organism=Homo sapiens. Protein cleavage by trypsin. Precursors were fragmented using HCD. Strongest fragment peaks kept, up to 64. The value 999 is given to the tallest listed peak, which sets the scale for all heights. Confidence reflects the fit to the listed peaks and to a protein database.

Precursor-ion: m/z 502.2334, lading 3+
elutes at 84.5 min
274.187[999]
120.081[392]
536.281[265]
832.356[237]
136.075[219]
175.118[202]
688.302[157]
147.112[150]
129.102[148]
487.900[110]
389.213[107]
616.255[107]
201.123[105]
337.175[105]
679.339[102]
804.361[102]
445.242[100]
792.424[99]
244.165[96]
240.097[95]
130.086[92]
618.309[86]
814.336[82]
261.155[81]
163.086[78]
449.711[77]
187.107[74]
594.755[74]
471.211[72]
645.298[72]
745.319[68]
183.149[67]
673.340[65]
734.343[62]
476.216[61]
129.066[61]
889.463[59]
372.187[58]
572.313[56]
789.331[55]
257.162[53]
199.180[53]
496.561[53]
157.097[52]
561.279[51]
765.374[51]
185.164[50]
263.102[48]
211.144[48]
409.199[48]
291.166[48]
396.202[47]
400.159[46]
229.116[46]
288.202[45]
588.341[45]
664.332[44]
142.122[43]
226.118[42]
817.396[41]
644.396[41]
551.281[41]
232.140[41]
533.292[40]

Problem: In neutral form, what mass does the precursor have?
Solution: 1503.678 Da. Working: subtract the proton mass 1.00728 from the m/z, then multiply by 3.

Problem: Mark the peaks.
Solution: y2 (274.19), immonium F (120.08), y4 (536.28), b7 (832.36), y1 (175.12), b5 (688.30), y3 (389.21), b10++ (616.26), y5++ (337.18), a7 (804.36), a1 (163.09), b6 (745.32), y5 (673.34), y3-NH3 (372.19), y2-NH3 (257.16), precursor-NH3+++ (496.56), internal-FD (263.10), y7++ (409.20), internal-HFD (400.16), y7 (817.40)

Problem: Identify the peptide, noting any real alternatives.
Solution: (+43.01)-FERPDGSHFDVR - high

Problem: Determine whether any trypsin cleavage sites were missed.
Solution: None present.